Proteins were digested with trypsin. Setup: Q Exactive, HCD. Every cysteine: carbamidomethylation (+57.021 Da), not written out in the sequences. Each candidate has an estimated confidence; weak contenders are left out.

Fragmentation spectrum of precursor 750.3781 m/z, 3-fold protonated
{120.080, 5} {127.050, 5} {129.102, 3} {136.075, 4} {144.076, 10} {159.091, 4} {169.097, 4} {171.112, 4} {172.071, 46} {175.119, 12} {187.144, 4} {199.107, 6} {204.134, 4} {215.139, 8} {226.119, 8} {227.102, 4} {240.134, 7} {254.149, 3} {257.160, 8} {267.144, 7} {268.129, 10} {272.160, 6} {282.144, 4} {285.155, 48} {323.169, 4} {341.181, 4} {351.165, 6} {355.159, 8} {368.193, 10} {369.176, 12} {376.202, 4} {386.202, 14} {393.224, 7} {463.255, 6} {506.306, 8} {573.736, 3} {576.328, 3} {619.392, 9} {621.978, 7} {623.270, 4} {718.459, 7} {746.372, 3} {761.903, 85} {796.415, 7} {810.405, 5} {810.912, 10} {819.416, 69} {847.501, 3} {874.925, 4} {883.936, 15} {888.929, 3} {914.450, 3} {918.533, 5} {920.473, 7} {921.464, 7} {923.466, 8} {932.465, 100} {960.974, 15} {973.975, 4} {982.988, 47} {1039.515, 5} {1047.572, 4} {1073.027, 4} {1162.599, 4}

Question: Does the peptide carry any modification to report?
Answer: Modified: yes (deamidation on N7).

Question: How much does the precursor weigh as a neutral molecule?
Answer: 2248.112 Da, found by subtracting 1.00728 from the m/z and multiplying the difference by 3.

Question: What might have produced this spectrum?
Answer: NGLTPEN[Deamidated]GFRDEAEVLIFAR
P(correct): 0.99
Competing matches: none

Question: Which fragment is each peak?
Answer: 120.080 (imm. F), 144.076 (a2), 171.112 (GL internal), 172.071 (b2), 175.119 (y1), 187.144 (LT-CO internal), 199.107 (TP internal), 215.139 (LT internal), 227.102 (PE internal), 254.149 (GLT-H2O internal), 257.160 (a3), 267.144 (b3-H2O), 268.129 (b3-NH3), 272.160 (GLT internal), 285.155 (b3), 368.193 (b4-H2O), 369.176 (b4-NH3), 386.202 (b4), 393.224 (y3), 506.306 (y4), 619.392 (y5), 718.459 (y6), 761.903 (y13++), 810.405 (y14-H2O++), 819.416 (y14++), 847.501 (y7), 874.925 (y15-H2O++), 883.936 (y15++), 918.533 (y8), 923.466 (y16-H2O++), 932.465 (y16++), 973.975 (y17-H2O++), 982.988 (y17++), 1047.572 (y9), 1162.599 (y10)

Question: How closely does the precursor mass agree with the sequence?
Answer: m/z (calc) = 750.3781; error = 0.0 ppm.